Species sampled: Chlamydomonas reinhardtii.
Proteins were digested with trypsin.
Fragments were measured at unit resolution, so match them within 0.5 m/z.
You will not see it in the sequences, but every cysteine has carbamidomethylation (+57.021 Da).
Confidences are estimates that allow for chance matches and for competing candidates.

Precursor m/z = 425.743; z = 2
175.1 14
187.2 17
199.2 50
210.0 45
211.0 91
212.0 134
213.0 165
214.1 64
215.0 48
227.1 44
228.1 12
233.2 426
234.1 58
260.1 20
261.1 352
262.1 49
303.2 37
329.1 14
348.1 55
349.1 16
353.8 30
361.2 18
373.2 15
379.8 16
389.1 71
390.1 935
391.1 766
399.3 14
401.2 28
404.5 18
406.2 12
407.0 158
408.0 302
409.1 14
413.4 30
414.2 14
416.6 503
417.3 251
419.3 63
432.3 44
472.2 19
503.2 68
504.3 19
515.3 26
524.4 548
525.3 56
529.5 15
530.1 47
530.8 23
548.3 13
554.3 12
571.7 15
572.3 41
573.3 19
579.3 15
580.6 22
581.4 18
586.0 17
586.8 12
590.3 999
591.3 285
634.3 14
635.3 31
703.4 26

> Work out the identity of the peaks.
303.2 [y2], 503.2 [y4], 590.3 [y5], 703.4 [y6], 261.1 [b2], 348.1 [b3], 572.3 [y5-H2O], 233.2 [a2], 416.6 [parent-H2O^2], 504.3 [y4 M+1], 591.3 [y5 M+1]

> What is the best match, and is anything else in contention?
* FLSSLQR (confident, 99%)

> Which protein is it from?
Uncharacterized protein (CHLRE_03g148300v5, A0A2K3DVI2), residues 40 to 46.

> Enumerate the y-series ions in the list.
y2, y4, y5 and y6.

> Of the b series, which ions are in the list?
b2 and b3.

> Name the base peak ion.
Peak m/z 590.3 -> y5: the last 5 residues (SSLQR), charge 1+.